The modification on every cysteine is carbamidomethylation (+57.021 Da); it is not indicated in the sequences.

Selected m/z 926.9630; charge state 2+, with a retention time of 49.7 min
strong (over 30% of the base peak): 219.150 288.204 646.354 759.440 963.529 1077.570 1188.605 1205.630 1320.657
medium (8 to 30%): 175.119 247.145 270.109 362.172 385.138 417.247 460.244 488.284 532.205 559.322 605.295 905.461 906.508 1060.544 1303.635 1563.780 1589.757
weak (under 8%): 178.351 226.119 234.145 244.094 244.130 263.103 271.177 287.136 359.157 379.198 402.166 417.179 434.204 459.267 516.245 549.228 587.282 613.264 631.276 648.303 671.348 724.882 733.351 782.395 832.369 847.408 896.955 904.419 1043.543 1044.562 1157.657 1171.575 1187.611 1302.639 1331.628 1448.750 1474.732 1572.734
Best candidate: not identified

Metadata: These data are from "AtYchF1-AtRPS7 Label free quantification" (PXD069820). Taxonomy: Arabidopsis thaliana. Proteins were cut into peptides with trypsin. MS2 spectra: HCD, acquired on Orbitrap Fusion Lumos.